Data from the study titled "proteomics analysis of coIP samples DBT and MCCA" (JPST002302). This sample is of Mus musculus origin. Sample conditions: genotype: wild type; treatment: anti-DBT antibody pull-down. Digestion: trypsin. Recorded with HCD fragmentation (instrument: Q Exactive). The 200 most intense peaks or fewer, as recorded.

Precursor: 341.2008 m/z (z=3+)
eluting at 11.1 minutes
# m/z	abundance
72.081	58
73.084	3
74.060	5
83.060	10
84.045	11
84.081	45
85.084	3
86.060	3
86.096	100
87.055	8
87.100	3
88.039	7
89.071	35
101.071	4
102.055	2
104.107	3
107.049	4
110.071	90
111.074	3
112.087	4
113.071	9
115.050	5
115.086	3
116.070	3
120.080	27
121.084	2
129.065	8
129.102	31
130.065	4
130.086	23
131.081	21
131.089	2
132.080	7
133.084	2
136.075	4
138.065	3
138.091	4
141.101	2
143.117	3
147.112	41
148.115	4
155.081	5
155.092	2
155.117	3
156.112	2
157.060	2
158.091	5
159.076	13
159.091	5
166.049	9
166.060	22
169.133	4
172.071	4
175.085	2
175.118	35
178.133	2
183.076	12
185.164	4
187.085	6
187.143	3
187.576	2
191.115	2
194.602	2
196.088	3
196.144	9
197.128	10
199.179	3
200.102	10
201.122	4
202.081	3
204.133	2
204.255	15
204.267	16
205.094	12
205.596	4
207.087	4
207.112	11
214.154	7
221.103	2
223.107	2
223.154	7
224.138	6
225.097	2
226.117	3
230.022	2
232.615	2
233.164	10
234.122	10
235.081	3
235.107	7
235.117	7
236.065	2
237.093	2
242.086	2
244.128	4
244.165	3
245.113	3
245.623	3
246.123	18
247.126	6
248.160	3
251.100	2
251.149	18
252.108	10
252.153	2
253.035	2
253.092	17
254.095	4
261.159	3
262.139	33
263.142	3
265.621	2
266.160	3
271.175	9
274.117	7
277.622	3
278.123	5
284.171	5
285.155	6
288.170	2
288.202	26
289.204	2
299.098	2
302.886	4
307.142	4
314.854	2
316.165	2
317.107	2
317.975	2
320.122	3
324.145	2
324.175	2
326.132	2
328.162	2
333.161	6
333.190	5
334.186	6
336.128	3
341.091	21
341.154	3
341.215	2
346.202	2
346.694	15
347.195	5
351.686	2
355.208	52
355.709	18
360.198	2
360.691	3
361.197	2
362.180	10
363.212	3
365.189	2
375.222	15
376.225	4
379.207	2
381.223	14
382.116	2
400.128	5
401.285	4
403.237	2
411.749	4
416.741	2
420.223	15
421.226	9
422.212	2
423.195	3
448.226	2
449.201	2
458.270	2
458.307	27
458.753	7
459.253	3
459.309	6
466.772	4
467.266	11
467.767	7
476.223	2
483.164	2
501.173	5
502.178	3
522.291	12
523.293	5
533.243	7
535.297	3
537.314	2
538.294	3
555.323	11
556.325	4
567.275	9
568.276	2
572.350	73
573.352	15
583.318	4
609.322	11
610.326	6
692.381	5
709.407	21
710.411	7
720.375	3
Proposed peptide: AQIHNGILR 99%
Modified residues: none
Elemental formula: C44H76N16O12
Precursor mass error: -2.2 ppm
Share of listed intensity explained: 37%
Bond coverage: 7 of 8
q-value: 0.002
Protein match: Basement membrane-specific heparan sulfate proteoglycan core protein (Hspg2, Q05793)
Protein positions: 1910-1918
Measured neutral mass: 1020.581 Da
Peak labels: 84.05 = imm Q-NH3, 86.10 = imm L/I, 87.06 = imm N, 87.10 = imm L/I 13C, 101.07 = imm Q, 110.07 = imm H, 111.07 = imm H 13C, 112.09 = imm R-NH3, 158.09 = y1-NH3, 175.12 = y1, 183.08 = b2-NH3, 200.10 = b2, 271.18 = y2-NH3, 285.16 = int(NGI), 288.20 = y2, 289.20 = y2 13C, 346.69 = y6-NH3++, 347.20 = y6-NH3++ 13C, 355.21 = y6++, 355.71 = y6++ 13C, 365.19 = int(IHN), 379.21 = int(QIH), 401.29 = y3, 403.24 = y7-NH3++, 411.75 = y7++, 422.21 = int(IHNG), 458.31 = y4, 459.31 = y4 13C, 467.27 = y8-NH3++, 467.77 = y8-NH3++ 13C, 555.32 = y5-NH3, 556.33 = y5-NH3 13C, 572.35 = y5, 573.35 = y5 13C, 692.38 = y6-NH3, 709.41 = y6, 710.41 = y6 13C